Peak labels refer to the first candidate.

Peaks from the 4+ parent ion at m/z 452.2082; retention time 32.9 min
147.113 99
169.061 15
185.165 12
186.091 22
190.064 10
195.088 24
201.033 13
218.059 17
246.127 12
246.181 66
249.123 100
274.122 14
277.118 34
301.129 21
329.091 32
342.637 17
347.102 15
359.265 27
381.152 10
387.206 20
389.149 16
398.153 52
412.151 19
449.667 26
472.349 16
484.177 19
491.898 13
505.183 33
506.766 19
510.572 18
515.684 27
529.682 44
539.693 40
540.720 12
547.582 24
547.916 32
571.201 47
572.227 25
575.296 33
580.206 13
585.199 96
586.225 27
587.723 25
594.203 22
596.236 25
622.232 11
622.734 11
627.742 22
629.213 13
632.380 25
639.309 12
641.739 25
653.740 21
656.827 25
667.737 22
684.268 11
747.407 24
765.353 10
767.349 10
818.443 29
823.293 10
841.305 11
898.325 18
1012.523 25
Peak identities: 249.123 -> a2; 147.113 -> y1; 246.181 -> y2; 277.118 -> b2; 575.296 -> y10++; 329.091 -> internal EGC(cam)-H2O; 818.443 -> y7; 359.265 -> y3; 587.723 -> b10++; 632.380 -> y5; 1012.523 -> y9; 656.827 -> y11++; 747.407 -> y6; 667.737 -> b11++; 387.206 -> internal C(cam)LL; 506.766 -> y9++; 510.572 -> y13+++; 389.149 -> internal DC(cam)L; 472.349 -> y4; 347.102 -> internal EGC(cam); 765.353 -> y13++; 381.152 -> internal GHAD
Candidate sequences:
- FEGC(cam)YHGHADC(cam)LLVK (99%)
Modified residues: carbamidomethylation on C4 and carbamidomethylation on C11 | Bond coverage: 11 of 14 | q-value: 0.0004 | Source protein: Glutamate-1-semialdehyde 2,1-aminomutase (hemL, Q8X4V5) | Location: 138-152 | Observed mass: 1804.804 Da

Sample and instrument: This one is from Escherichia coli. Recorded for this sample: run type: fraction series; strain: K12; material: affinity pull-down eluate from cell lysate; genotype: SPA-tagged nusG; treatment: anti-FLAG pull-down, bait NusG; extract: sulfo-SDA crosslinked tryptic peptides, peptide size exclusion fraction; fraction: SEC fraction 10. Digestion protease: trypsin. Data were collected on Orbitrap Fusion Lumos.